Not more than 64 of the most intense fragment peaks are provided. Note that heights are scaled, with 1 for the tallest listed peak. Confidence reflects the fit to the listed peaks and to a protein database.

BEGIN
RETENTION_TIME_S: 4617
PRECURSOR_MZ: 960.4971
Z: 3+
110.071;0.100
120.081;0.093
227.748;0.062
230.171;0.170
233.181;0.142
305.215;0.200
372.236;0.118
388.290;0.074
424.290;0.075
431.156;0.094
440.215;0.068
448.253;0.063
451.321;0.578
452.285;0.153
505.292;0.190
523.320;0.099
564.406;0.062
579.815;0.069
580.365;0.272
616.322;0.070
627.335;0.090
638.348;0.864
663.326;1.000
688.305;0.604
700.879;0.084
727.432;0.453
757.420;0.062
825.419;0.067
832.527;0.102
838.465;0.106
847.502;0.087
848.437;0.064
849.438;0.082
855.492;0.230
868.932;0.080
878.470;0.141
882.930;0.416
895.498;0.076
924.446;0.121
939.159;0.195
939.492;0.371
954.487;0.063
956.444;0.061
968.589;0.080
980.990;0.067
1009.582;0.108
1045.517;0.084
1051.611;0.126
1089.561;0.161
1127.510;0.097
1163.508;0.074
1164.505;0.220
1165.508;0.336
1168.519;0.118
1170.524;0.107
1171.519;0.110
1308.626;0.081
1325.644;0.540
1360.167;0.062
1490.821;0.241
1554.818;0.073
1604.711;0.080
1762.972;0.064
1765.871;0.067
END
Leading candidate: (+304.21)-FADTRPW(+31.99)DPLNDM(+15.99)IQFEK(+304.21)
Posterior probability: 85%
Other contenders: something else (15%)
Modified residues: a TMTpro tag on the N-terminus, dioxidation on W7, oxidation on M13 and a TMTpro tag on K18 | Molecular formula: C117[13C]14H197N27[15N]4O39S | Calculated monoisotopic mass: 2878.4457 Da | Precursor mass error: +8.3 ppm | From protein: Oxysterol-binding protein-related protein 8 (OSBPL8, Q9BZF1) | Position in protein: 745-762 | Order taken from the database: T4-R5, P6-D8, P9-N11
Fragment annotation:
* 120.081 = immonium F
* 305.215 = tag ion
* 424.290 = a1+
* 431.156 = internal-PW(+31.99)D
* 440.215 = internal-DPLN
* 448.253 = b5++
* 451.321 = y1+
* 452.285 = b1+
* 523.320 = b2+
* 580.365 = y2+
* 638.348 = b3+
* 663.326 = b8++
* 727.432 = y3+
* 825.419 = b11++
* 838.465 = y4-NH3+
* 855.492 = y4+
* 878.470 = b5-NH3+
* 882.930 = b12++
* 895.498 = b5+
* 939.159 = precursor-CH4SO+++
* 939.492 = precursor-CH4SO+++ M+1
* 954.487 = precursor-H2O+++
* 956.444 = b13++
* 1051.611 = y6-CH4SO+
* 1308.626 = b8-NH3+
* 1325.644 = b8+
* 1490.821 = y10-CH4SO+
* 1554.818 = y10+

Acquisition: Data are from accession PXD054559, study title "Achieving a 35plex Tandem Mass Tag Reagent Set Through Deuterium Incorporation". Material from Homo sapiens was analysed. Experimental condition: material: cells. Proteins were subjected to digestion with trypsin. The experiment used HCD for fragmentation.